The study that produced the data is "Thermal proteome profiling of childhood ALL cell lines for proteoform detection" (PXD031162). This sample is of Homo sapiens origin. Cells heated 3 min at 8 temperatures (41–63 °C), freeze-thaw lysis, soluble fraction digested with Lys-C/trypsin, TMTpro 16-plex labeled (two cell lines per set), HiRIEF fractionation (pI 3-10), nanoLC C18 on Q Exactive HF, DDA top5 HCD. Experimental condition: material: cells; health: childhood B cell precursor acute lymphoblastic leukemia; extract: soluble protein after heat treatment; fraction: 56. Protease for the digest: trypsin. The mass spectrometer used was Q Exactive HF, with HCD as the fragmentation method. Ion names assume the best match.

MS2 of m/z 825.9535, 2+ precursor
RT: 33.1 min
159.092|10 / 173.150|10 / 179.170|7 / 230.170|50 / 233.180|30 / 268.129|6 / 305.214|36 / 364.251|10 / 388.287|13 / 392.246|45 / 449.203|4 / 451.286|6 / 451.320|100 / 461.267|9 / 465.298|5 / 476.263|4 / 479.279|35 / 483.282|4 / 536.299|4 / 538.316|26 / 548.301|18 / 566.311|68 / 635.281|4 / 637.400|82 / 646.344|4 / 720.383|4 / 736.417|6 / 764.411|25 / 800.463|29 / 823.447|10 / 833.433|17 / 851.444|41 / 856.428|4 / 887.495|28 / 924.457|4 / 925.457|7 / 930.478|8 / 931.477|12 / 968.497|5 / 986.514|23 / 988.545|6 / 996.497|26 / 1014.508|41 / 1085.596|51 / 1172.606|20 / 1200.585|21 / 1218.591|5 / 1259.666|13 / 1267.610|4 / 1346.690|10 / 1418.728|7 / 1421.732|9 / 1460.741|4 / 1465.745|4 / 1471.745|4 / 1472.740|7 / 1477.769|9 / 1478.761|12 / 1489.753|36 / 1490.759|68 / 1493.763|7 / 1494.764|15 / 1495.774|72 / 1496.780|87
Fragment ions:
ion	m/z
immonium W	159.092
intact tag	305.214
a1	364.251
b1	392.246
int(PTSY)	449.203
a2	451.286
y1	451.320
b2-H2O	461.267
b2	479.279
a3	538.316
b3-H2O	548.301
b3	566.311
int(PTSYW)	635.281
y2	637.400
a5	736.417
b5	764.411
y3	800.463
a6	823.447
b6-H2O	833.433
b6	851.444
y4	887.495
a7	986.514
y5	988.545
b7-H2O	996.497
b7	1014.508
y6	1085.596
b8	1200.585
y8	1259.666
Shortlist:
#1 [TMTpro]-SSSPTSYWK[TMTpro] - 99%
Monoisotopic mass: 1649.8910 Da | Precursor mass error: +0.9 ppm | Share of listed intensity explained: 58% | Bonds covered: 8 of 8 | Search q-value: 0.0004 | Protein match: Unconventional myosin-XVIIIa (MYO18A, Q92614) | Observed mass: 1649.892 Da | Order not shown by the fragments: none